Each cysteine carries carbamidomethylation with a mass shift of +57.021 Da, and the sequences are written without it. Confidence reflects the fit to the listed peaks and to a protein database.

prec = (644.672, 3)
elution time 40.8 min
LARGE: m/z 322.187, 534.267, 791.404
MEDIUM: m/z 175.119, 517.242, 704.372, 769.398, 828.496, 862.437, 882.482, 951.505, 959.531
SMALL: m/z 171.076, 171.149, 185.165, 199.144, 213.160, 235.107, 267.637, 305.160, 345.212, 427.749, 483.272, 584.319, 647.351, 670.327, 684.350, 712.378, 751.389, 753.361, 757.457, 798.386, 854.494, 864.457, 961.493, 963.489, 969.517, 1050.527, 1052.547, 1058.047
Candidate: VVFHTGAGISTASGIPDFR
Conf.: 99%
Other possibilities: -
Modified residues: none
Elemental formula: C87H134N24O26
Calculated mass: 1930.9901 Da
Cleavages seen: 14 of 18
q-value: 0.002
Species: Homo sapiens
Neutral mass: 1930.994 Da
Termini: one end was not made by the enzyme
Stretches of unproven order: F3-H4, G6-A7, P16-D17
Identified fragments:
ion	m/z
y1	175.119
y2	322.187
y4	534.267
y4++	267.637
y5	647.351
y6	704.372
y7	791.404
y8	862.437
y9	963.489
y10	1050.527
b2	199.144
b4	483.272
b5	584.319
b7	712.378
b8	769.398
b9	882.482
b10	969.517
y2-NH3	305.160
y4-NH3	517.242
b8-H2O	751.389
b10-H2O	951.505
b11-H2O	1052.547
a2	171.149

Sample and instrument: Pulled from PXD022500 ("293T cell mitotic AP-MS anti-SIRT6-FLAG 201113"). Species sampled: Homo sapiens. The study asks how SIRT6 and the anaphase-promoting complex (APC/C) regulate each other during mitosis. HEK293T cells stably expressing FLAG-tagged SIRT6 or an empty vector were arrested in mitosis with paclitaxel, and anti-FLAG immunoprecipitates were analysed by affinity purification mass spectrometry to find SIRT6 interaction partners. Sample details: strain: HEK293T; material: cells; treatment: paclitaxel (mitotic arrest); time: mitosis; medium: DMEM with 10% fetal bovine serum; extract: anti-FLAG immunoprecipitation, in-gel digest. The proteins underwent trypsin digestion. Measured on Q Exactive HF (HCD).